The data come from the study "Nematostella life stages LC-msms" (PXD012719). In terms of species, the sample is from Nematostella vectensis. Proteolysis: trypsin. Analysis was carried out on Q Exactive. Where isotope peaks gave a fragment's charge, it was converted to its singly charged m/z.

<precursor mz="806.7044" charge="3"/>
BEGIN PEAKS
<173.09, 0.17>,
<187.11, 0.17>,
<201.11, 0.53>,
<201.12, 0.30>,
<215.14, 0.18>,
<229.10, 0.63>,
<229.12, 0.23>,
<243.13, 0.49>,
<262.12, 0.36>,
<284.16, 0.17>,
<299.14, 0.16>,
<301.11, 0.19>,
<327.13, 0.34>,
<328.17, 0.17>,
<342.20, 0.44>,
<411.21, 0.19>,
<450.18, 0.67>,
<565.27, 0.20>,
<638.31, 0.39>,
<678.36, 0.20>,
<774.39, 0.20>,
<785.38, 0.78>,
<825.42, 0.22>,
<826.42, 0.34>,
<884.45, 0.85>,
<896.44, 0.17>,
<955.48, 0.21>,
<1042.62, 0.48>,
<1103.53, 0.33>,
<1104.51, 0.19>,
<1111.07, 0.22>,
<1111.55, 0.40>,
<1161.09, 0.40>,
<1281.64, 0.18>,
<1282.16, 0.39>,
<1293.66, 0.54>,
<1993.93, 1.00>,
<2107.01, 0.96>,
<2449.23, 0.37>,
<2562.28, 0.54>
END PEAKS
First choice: YYEVLEEEPYFMFLNEFR
Probability: 90%
Modified residues: none
Mass error: -0.5 ppm
Cleavages seen: 5 of 17
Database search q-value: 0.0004
From protein: Coronin (NEMVEDRAFT_v1g206544, A7S473)
Position in protein: 300-317
Measured neutral mass: 2417.091 Da
Order taken from the database: E3-Y10, F11-M12, N15-R18
Explained peaks: a2+ at 299.14, b2+ at 327.13, y4+ at 565.27, y5+ at 678.36, y6+ at 825.42, y8+ at 1103.53